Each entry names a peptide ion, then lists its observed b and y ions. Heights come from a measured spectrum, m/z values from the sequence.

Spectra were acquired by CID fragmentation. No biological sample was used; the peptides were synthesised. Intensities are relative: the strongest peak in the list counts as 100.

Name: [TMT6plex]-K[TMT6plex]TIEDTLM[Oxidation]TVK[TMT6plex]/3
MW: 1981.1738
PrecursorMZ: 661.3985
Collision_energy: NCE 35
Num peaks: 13
376.276 56 y1
401.284 11 b3^2
465.805 22 b4^2
475.344 44 y2
523.318 100 b5^2
573.842 67 b6^2
576.392 44 y3
630.384 56 b7^2
703.902 56 b8^2
723.427 33 y4
754.426 22 b9^2
803.960 22 b10^2
937.559 33 y6

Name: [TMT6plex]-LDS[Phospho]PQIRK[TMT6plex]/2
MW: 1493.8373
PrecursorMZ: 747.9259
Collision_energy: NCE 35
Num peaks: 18
343.254 12 b1
376.276 19 y1
387.263 2 y4^2
435.790 11 y5^2
458.281 94 b2
519.289 13 y6^2
532.377 15 y2
560.292 10 b7^2
576.802 3 y7^2
625.280 17 b3
645.461 10 y3
722.332 2 b4
773.519 3 y4
850.391 4 b5
870.572 100 y5
963.475 9 b6
1037.571 57 y6
1119.576 6 b7

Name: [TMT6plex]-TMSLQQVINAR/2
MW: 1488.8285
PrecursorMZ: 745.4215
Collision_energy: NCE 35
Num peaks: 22
246.156 4 y2
286.679 11 y5^2
331.218 41 b1
360.199 16 y3
462.258 40 b2
471.280 2 y8^2
473.283 29 y4
514.796 3 y9^2
549.290 57 b3
572.352 25 y5
662.374 56 b4
700.410 40 y6
790.433 58 b5
828.469 61 y7
918.492 91 b6
941.553 51 y8
1017.560 85 b7
1028.585 100 y9
1130.644 68 b8
1159.625 85 y10
1244.687 23 b9
1315.724 31 b10

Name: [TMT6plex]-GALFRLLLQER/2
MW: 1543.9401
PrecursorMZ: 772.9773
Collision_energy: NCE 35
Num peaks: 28
287.192 6 b1
304.162 4 y2
329.698 8 y5^2
358.229 11 b2
386.240 2 y6^2
387.745 8 b5^2
432.220 6 y3
444.287 4 b6^2
464.290 4 y7^2
471.313 15 b3
500.829 4 b7^2
537.825 8 y8^2
545.304 8 y4
557.371 8 b8^2
594.367 8 y9^2
618.381 13 b4
621.400 28 b9^2
629.885 21 y10^2
658.388 23 y5
685.922 100 b10^2
887.566 2 b6
927.573 8 y7
1000.651 9 b7
1074.642 9 y8
1113.735 11 b8
1187.726 6 y9
1241.793 17 b9
1370.836 100 b10

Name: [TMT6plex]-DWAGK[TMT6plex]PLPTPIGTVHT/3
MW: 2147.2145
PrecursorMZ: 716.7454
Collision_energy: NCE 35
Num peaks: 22
257.124 7 y2
345.197 5 b1
508.800 29 b5^2
514.262 3 y5
531.276 3 b2
557.326 4 b6^2
602.314 3 b3
613.869 29 b7^2
659.335 2 b4
662.395 3 b8^2
724.399 2 y7
761.445 1 b10^2
809.480 3 y14^2
817.987 27 b11^2
846.498 12 b12^2
897.022 45 b13^2
902.520 2 y15^2
922.499 7 y9
946.556 100 b14^2
1016.593 4 b5
1132.636 5 y11
1226.730 5 b7

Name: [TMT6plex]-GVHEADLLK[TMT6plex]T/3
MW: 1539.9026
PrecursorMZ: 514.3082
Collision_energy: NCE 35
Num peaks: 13
262.163 5 b3^2
326.684 20 b4^2
362.203 22 b5^2
386.260 5 b2
419.716 100 b6^2
476.258 78 b7^2
477.323 56 y2
523.319 7 b3
532.801 29 b8^2
590.407 29 y3
703.492 10 y4
818.518 7 y5
889.556 5 y6

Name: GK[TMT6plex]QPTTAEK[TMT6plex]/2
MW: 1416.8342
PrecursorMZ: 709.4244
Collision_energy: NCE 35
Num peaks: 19
371.226 1 b5^2
376.276 32 y1
415.287 28 b2
438.255 2 y6^2
502.285 3 y7^2
505.318 17 y2
521.790 1 b8^2
543.345 76 b3
576.355 18 y3
640.398 3 b4
677.403 100 y4
680.914 17 y8^2
741.446 8 b5
778.451 5 y5
842.493 5 b6
875.504 91 y6
913.530 8 b7
1003.562 15 y7
1042.573 29 b8

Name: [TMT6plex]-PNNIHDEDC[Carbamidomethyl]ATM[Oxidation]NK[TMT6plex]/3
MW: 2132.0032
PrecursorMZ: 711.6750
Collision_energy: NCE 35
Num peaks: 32
369.704 5 y4^2
376.276 24 y1
403.230 16 b5^2
460.743 34 b6^2
485.238 3 y6^2
490.319 42 y2
525.264 32 b7^2
542.752 3 y7^2
555.309 18 b3
582.778 74 b8^2
607.273 8 y8^2
637.354 45 y3
662.793 100 b9^2
664.787 18 y9^2
668.393 66 b4
698.312 37 b10^2
733.316 11 y10^2
738.402 42 y4
748.836 16 b11^2
789.858 3 y11^2
805.452 21 b5
809.439 24 y5
822.353 24 b12^2
846.880 5 y12^2
879.375 29 b13^2
920.479 11 b6
969.469 16 y6
1049.521 8 b7
1084.496 8 y7
1164.548 11 b8
1213.539 5 y8
1328.566 5 y9

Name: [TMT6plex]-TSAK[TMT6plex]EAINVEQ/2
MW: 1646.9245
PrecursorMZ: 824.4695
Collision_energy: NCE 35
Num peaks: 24
276.119 1 y2
331.218 2 b1
418.250 1 b2
488.297 9 b5^2
489.230 2 y4
523.816 13 b6^2
580.330 21 y8^2
602.314 1 y5
615.848 1 y9^2
637.379 75 b8^2
659.364 1 y10^2
673.352 17 y6
686.914 53 b9^2
751.435 100 b10^2
802.394 34 y7
846.545 3 b4
975.588 5 b5
1046.625 5 b6
1159.709 10 b7
1230.689 1 y9
1273.752 3 b8
1317.721 2 y10
1372.820 6 b9
1501.863 4 b10

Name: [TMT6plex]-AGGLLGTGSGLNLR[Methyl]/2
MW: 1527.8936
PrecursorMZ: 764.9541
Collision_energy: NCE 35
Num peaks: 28
301.207 30 b1
302.219 10 y2
358.229 26 b2
365.714 9 y7^2
415.250 44 b3
416.262 27 y3
501.291 27 y10^2
528.334 97 b4
529.346 81 y4
557.833 13 y11^2
586.367 21 y5
641.418 100 b5
673.399 23 y6
698.440 50 b6
730.421 53 y7
799.488 35 b7
831.468 23 y8
856.509 25 b8
888.490 85 y9
943.541 20 b9
1000.562 22 b10
1001.574 87 y10
1113.646 10 b11
1114.658 38 y11
1171.679 10 y12
1227.689 18 b12
1228.701 72 y13
1340.774 9 b13

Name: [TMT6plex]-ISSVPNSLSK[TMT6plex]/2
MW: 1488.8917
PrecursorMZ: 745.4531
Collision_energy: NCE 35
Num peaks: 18
343.254 10 b1
376.276 6 y1
430.286 7 b2
463.308 10 y2
487.298 2 y7^2
517.318 27 b3
576.392 4 y3
616.387 43 b4
663.424 5 y4
777.467 2 y5
827.482 3 b6
874.520 100 y6
914.514 3 b7
973.588 7 y7
1027.599 4 b8
1060.620 8 y8
1114.631 3 b9
1147.652 26 y9

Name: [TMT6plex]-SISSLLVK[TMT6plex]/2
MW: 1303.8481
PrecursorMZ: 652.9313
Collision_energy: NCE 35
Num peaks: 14
317.202 48 b1
376.276 100 y1
430.286 39 b2
475.344 71 y2
517.318 28 b3
588.428 69 y3
604.350 34 b4
701.512 33 y4
717.434 73 b5
788.544 33 y5
830.518 96 b6
875.576 90 y6
929.587 72 b7
988.660 33 y7